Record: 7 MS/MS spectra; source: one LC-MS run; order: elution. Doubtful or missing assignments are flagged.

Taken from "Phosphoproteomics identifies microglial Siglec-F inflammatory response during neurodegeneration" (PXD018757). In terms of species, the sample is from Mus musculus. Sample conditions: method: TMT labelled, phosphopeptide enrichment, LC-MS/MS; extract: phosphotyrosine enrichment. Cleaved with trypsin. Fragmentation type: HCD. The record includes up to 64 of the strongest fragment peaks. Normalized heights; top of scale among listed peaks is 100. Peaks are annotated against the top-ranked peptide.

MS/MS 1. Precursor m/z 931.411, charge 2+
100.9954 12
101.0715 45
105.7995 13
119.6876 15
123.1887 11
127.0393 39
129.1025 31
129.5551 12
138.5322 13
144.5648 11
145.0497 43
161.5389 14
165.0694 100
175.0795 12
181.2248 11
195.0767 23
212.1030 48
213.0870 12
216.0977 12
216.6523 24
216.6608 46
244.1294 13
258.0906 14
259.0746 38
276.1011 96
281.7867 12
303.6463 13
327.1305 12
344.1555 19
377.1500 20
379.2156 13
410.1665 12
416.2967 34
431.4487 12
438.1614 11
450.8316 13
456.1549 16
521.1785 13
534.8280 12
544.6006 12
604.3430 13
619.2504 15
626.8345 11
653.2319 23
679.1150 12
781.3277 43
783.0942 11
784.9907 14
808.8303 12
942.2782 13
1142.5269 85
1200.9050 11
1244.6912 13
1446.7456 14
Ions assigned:
| m/z | ion |
|---|---|
| 276.10 | b2 |
| 1142.53 | y9 |
| 212.10 | b2-CH4SO |
| 101.07 | Imm-Q |
| 781.33 | int(PPTY(+79.97)NK) |
| 259.07 | b2-NH3 |
| 129.10 | y1-H2O |
| 653.23 | int(PPTY(+79.97)N) |
| 377.15 | b3 |
| 344.16 | int(QTN) |
| 619.25 | b5 |
| 258.09 | b2-H2O |
| 244.13 | y2-NH3 |
| 604.34 | y5 |
Suggested sequence: M(+15.99)QTNQTPPTY(+79.97)NKTNK (likely) / M(+15.99)QTNQTPPT(+79.97)YNKTNK (unlikely)
Too few site-determining ions to place the modification firmly.
Protein's organism: Mus musculus

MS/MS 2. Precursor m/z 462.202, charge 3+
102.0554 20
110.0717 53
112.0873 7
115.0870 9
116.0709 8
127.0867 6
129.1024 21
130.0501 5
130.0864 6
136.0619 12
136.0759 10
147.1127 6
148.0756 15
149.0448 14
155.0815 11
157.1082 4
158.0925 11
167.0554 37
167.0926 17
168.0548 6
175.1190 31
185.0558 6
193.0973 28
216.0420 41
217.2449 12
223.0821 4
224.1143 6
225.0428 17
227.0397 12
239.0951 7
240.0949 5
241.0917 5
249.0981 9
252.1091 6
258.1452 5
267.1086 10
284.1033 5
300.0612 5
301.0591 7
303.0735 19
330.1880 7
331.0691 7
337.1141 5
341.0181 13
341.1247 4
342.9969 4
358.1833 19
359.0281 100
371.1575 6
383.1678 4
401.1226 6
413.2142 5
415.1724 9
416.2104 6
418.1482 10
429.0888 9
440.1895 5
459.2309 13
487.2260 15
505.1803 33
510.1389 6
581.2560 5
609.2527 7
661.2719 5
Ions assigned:
| m/z | ion |
|---|---|
| 110.07 | Imm-H |
| 216.04 | Imm-Y(ph) |
| 129.10 | y1-H2O |
| 102.06 | Imm-E |
| 358.18 | b4 |
| 487.23 | b5 |
| 459.23 | a5 |
| 136.08 | Imm-Y |
| 330.19 | a4 |
| 112.09 | Imm-R-NH3 |
| 147.11 | y1 |
| 130.09 | y1-NH3 |
| 413.21 | y3 |
| 258.15 | y2-H2O |
Suggested sequence: RGSGELY(+79.97)EHEK (likely)

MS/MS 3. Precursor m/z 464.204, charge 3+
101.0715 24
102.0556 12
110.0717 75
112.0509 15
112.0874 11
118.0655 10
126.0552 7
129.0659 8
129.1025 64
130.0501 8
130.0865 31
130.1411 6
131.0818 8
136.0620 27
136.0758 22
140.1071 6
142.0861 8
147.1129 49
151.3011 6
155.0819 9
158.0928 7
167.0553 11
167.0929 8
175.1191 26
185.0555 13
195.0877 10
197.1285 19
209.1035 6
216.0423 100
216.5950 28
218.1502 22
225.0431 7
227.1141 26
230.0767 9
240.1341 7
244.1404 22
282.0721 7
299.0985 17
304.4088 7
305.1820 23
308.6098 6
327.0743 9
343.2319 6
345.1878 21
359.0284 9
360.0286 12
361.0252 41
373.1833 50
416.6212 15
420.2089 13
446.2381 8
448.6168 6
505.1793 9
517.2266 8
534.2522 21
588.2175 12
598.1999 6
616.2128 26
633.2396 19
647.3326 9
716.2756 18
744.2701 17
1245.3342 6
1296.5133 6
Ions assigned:
| m/z | ion |
|---|---|
| 216.04 | Imm-Y(ph) |
| 129.10 | y1-H2O |
| 373.18 | b3 |
| 147.11 | y1 |
| 130.09 | y1-NH3 |
| 227.11 | b2-NH3 |
| 616.21 | b4 |
| 101.07 | Imm-Q |
| 305.18 | y3 |
| 218.15 | y2 |
| 136.08 | Imm-Y |
| 244.14 | b2 |
| 345.19 | a3 |
| 534.25 | y5 |
| 716.28 | a5 |
| 744.27 | b5 |
| 420.21 | y4 |
| 588.22 | a4 |
| 102.06 | Imm-E |
| 112.09 | Imm-R-NH3 |
| 647.33 | y6 |
| 517.23 | y5-NH3 |
| 308.61 | b4++ |
| 598.20 | b4-H2O |
Suggested sequence: SREY(+79.97)QLNDSAK (confident)
Chemical formula: C54H88N17O24P
Bonds covered: 9 of 10
Protein's organism: Mus musculus

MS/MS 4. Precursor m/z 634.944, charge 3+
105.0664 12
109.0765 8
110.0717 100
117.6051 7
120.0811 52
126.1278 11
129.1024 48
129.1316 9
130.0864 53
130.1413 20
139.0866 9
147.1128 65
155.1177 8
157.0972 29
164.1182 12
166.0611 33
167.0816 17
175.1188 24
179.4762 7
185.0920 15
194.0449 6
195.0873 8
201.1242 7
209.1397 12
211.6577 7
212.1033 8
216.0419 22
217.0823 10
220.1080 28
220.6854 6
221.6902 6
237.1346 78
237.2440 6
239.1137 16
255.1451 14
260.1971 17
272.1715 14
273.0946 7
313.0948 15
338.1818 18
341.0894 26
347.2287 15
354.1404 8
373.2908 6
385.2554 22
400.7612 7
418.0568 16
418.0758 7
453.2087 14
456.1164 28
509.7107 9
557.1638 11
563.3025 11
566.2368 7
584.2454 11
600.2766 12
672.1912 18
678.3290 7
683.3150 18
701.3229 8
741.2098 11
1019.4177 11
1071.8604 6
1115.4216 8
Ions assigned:
| m/z | ion |
|---|---|
| 110.07 | Imm-H |
| 237.13 | b2 |
| 147.11 | y1 |
| 130.09 | y1-NH3 |
| 120.08 | Imm-F |
| 129.10 | y1-H2O |
| 157.10 | int(PS-CO) |
| 456.12 | int(PY(+79.97)D) |
| 341.09 | int(PY(+79.97)) |
| 216.04 | Imm-Y(ph) |
| 683.32 | b6-H2O |
| 338.18 | b3 |
| 672.19 | int(PY(+79.97)DTD) |
| 167.08 | int(PS-H2O) |
| 260.20 | y2 |
| 239.11 | int(HT) |
| 313.09 | int(PY(+79.97)-CO) |
| 185.09 | int(PS) |
| 347.23 | y3 |
| 453.21 | b4 |
| 209.14 | a2 |
| 600.28 | b5 |
| 563.30 | y5 |
| 557.16 | int(PY(+79.97)DT) |
| 217.08 | int(TD) |
| 509.71 | y8++ |
| 354.14 | int(HTD) |
| 701.32 | b6 |
| 201.12 | int(SL) |
| 678.33 | y6 |
Suggested sequence: VHTDFTPSPY(+79.97)DTDSLK (likely) / VHTDFTPS(+79.97)PYDTDSLK (unlikely)
Too few site-determining ions to place the modification firmly.

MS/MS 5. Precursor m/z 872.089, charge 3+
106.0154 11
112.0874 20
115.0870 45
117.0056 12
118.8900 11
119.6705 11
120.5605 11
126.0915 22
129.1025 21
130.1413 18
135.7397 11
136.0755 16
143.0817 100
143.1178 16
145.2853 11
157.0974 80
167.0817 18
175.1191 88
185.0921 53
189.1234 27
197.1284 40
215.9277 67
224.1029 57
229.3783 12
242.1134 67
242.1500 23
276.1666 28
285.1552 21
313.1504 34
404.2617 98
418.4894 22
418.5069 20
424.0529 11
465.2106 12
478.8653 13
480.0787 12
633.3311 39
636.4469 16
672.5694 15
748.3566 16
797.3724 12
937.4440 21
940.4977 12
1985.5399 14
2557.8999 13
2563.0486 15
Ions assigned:
| m/z | ion |
|---|---|
| 143.08 | b2 |
| 404.26 | y3 |
| 175.12 | y1 |
| 242.11 | int(PSG) |
| 224.10 | int(PSG-H2O) |
| 115.09 | a2 |
| 633.33 | y5 |
| 313.15 | int(PSGA) |
| 276.17 | y2 |
| 242.15 | b3 |
| 112.09 | Imm-R-NH3 |
| 136.08 | Imm-Y |
| 748.36 | y6 |
Suggested sequence: AAVPSGASTGIY(+79.97)EALELRDNDKTR (possible) / AAVPS(+79.97)GASTGIYEALELRDNDKTR (unlikely) / AAVPSGAS(+79.97)TGIYEALELRDNDKTR (unlikely) / AAVPSGAST(+79.97)GIYEALELRDNDKTR (unlikely)
Too few site-determining ions to place the modification firmly.

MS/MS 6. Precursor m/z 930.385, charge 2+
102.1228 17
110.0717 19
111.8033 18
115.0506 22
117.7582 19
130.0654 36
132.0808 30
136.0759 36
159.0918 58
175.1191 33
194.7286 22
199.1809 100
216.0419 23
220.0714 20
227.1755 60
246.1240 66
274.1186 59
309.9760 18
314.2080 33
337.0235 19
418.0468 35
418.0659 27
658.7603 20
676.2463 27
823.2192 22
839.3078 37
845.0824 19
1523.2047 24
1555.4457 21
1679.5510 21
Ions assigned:
| m/z | ion |
|---|---|
| 199.18 | a2 |
| 227.18 | b2 |
| 159.09 | Imm-W |
| 839.31 | y6 |
| 136.08 | Imm-Y |
| 314.21 | b3 |
| 175.12 | y1 |
| 676.25 | y5 |
| 216.04 | Imm-Y(ph) |
Suggested sequence: LISWYDNEYGY(+79.97)SNR (probable)
Chemical formula: C81H111N20O29P
Bonds covered: 5 of 13

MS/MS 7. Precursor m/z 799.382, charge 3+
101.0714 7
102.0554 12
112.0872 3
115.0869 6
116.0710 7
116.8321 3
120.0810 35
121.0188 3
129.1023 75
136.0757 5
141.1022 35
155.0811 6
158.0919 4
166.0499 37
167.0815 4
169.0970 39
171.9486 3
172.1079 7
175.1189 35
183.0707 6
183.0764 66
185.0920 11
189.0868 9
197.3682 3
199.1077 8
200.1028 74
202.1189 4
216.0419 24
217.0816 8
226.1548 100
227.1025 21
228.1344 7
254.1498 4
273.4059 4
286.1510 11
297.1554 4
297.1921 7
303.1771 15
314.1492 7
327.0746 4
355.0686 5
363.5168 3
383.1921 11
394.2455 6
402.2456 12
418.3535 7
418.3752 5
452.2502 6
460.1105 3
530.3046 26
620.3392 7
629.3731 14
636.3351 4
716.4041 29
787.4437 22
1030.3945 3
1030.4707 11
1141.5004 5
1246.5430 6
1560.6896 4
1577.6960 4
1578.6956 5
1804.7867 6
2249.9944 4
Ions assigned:
| m/z | ion |
|---|---|
| 226.15 | int(PK) |
| 200.10 | b2 |
| 183.08 | b2-NH3 |
| 169.10 | int(PA) |
| 141.10 | int(PA-CO) |
| 120.08 | Imm-F |
| 175.12 | y1 |
| 716.40 | y6 |
| 530.30 | y4 |
| 216.04 | Imm-Y(ph) |
| 787.44 | y7 |
| 227.10 | int(PE) |
| 303.18 | y2 |
| 629.37 | y5 |
| 102.06 | Imm-E |
| 402.25 | y3 |
| 1030.47 | y8 |
| 185.09 | int(PS) |
| 286.15 | y2-NH3 |
| 189.09 | int(SE-CO) |
| 199.11 | int(PE-CO) |
| 217.08 | int(SE) |
| 101.07 | Imm-Q |
| 297.19 | int(APK) |
| 172.11 | a2 |
| 620.34 | int(PAPKPE) |
| 228.13 | int(VQ) |
| 394.25 | int(PAPK) |
| 1246.54 | y10 |
| 452.25 | int(PKPE) |
| 1578.70 | y13 isotope |
| 136.08 | Imm-Y |
| 1141.50 | y9-H2O |
| 297.16 | b3 |
| 158.09 | y1-NH3 |
| 1577.70 | y13 |
| 636.34 | int(PKPEPS) |
| 167.08 | int(PS-H2O) |
| 112.09 | Imm-R-NH3 |
| 460.11 | int(SEY(+79.97)) |
Suggested sequence: AQPAPKPEPSFSEY(+79.97)ASVQVQR (confident)
Chemical formula: C103H159N28O36P
Bonds covered: 12 of 20